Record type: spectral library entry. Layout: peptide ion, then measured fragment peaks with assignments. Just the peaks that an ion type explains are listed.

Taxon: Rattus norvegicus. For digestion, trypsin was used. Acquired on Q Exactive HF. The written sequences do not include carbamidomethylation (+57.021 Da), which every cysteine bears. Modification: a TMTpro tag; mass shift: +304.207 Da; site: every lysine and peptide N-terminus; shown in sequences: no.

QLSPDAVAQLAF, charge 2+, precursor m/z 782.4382
120.081(15) [imm(F)]
143.118(4) [int AV-CO]
157.134(4) [int LA-CO]
166.086(5) [y1]
171.113(5) [int AV]
185.128(5) [int LA]
200.103(14) [int AQ]
201.123(3) [int LS]
213.087(20) [int PD]
214.155(4) [int QL-CO]
237.123(3) [y2]
242.150(5) [int QL]
284.124(24) [int PDA]
299.171(3) [int VAQ]
305.215(4) [cleaved tag]
313.187(9) [int AQL]
371.155(3) [int SPDA]
383.193(4) [int PDAV]
433.273(13) [b1]
546.358(20) [b2]
615.379(10) [b3-H2O]
633.389(95) [b3]
827.458(5) [b5-H2O]
845.469(52) [b5]
888.511(4) [a6]
916.506(100) [b6]
987.581(4) [a7]
1015.575(46) [b7]
1086.612(35) [b8]
1214.671(8) [b9]
1327.755(6) [b10]
Certainty: very high, 99%

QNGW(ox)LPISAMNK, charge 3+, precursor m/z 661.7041
183.149(35) [int LP-CO]
201.123(3) [int IS]
211.144(14) [int LP]
260.103(3) [int GW(ox)]
280.166(19) [int PIS-H2O]
298.176(13) [int PIS]
305.215(16) [cleaved tag]
369.213(5) [int PISA]
405.278(3) [a1]
433.273(23) [b1]
451.320(39) [y1]
547.316(18) [b2]
548.336(5) [y2-NH3]
565.363(53) [y2]
576.341(4) [a3]
604.337(73) [b3]
679.377(2) [y3-NH3]
696.403(37) [y3]
767.440(21) [y4]
778.416(12) [a4]
788.400(3) [b4-H2O]
789.384(10) [b4-NH3]
806.411(93) [b4]
836.461(3) [y5-H2O]
837.447(5) [y5-NH3]
854.472(47) [y5]
891.500(25) [a5]
901.486(9) [b5-H2O]
902.474(7) [b5-NH3]
919.495(100) [b5]
967.555(7) [y6]
1016.550(5) [b6]
1046.597(3) [y7-H2O]
1047.585(4) [y7-NH3]
1064.609(37) [y7]
1129.631(3) [b7]
Certainty: high, 90%